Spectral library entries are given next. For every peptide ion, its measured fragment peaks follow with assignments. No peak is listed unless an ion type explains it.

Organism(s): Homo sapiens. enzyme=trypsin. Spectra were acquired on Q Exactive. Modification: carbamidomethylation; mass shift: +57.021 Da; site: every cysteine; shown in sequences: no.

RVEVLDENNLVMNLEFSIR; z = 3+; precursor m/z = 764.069
173.128=5.7 (int(SI-28))|175.119=12.9 (y1)|183.113=6.0 (int(SI-18))|200.139=4.4 (int(NL-28))
201.123=8.8 (int(SI))|215.139=4.0 (int(LE-28))|228.134=3.7 (int(NL))|229.117=3.7 (int(VE))
243.133=3.0 (int(LE))|244.091=2.9 (int(EN))|484.286=7.0 (b4)|522.306=11.6 (y4)
597.370=14.2 (b5)|651.347=16.9 (y5)|712.398=16.1 (b6)|820.435=4.4 (b14^2+)
841.437=19.6 (b7)|860.467=6.6 (y7-18)|876.438=7.1 (b15-17^2+)|955.485=29.5 (b8)
992.484=18.6 (y8-17)|1009.511=96.8 (y8)|1069.524=100.0 (b9)|1091.550=5.6 (y9-17)
1108.578=55.5 (y9)|1182.608=29.3 (b10)|1281.691=3.7 (b11)
P(correct): 0.99

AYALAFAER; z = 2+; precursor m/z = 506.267
157.133=7.5 (int(AL-28))|158.091=1.6 (y1-17)|175.118=20.5 (y1)|185.129=5.3 (int(AL))
207.112=55.7 (a2)|235.107=41.8 (b2)|256.165=4.2 (int(ALA))|287.136=1.7 (y2-17)
304.160=1.8 (y2)|306.144=28.0 (b3)|348.190=1.9 (int(YAL))|358.171=3.8 (y3-17)
375.198=4.6 (y3)|522.265=28.2 (y4)|576.280=1.6 (y5-17)|593.302=73.6 (y5)
706.385=52.6 (y6)|777.424=100.0 (y7)
P(correct): 0.99

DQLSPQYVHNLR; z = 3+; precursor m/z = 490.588
157.097=4.1 (int(SP-28))|173.128=7.3 (int(LS-28))|175.118=14.6 (y1)|185.092=5.0 (int(SP))
201.123=9.2 (int(LS))|226.081=4.8 (b2-18)|226.118=16.5 (int(PQ))|227.065=8.9 (b2-17)
244.092=30.9 (b2)|288.202=4.0 (y2)|389.182=6.1 (int(PQY))|402.244=8.6 (y3)
539.303=34.9 (y4)|638.372=25.5 (y5)|801.434=56.7 (y6)|929.496=17.6 (y7)
1026.546=100.0 (y8)|1113.576=29.0 (y9)
P(correct): 0.99